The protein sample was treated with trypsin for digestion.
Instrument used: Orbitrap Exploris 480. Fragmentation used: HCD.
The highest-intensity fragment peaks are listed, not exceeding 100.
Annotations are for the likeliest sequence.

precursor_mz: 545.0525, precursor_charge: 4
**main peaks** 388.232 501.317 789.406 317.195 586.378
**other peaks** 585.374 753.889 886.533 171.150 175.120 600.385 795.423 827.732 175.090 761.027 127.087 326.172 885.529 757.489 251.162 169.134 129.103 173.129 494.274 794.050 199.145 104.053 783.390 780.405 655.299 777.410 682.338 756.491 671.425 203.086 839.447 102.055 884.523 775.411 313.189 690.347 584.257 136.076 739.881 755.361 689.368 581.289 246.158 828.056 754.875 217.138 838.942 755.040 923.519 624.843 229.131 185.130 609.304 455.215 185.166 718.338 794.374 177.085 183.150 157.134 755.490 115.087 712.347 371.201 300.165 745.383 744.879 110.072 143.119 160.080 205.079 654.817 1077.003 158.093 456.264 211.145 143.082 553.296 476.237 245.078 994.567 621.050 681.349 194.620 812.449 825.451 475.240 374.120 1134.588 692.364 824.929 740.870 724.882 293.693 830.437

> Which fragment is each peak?
immonium E = 102.055; immonium M = 104.053; immonium H = 110.072; int. AA-CO = 115.087; int. AA = 143.082; int. IA-CO = 157.134; y1-NH3 = 158.093; a2 = 171.150; y1 = 175.120; int. PL-CO = 183.150; int. IA = 185.130; y4^2 = 194.620; b2 = 199.145; int. PL = 211.145; y2-NH3 = 229.131; int. DE = 245.078; y2 = 246.158; y5^2 = 251.162; y3-NH3 = 300.165; b3 = 313.189; y3 = 317.195; int. PLD = 326.172; int. DEE = 374.120; y4 = 388.232; int. PLDE = 455.215; y5 = 501.317; a5 = 553.296; b5 = 581.289; int. PLDEE = 584.257; y6 = 600.385; b11^2 = 624.843; int. PLDEEA = 655.299; y7 = 671.425; b6 = 682.338; b12^2 = 689.368; b13-H2O^2 = 744.879; b13-NH3^2 = 745.383; b13^2 = 753.889; b7-H2O = 777.410; b14-H2O^2 = 780.405; b14^2 = 789.406; b7 = 795.423; b15^2 = 838.942; b15^2 13C = 839.447; b8 = 923.519

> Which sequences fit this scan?
VVNMHTIKPLDEEAVIAAAR (0.99)

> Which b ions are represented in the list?
b2, b3, b5, b6, b7, b8, b11, b12, b13, b14 and b15.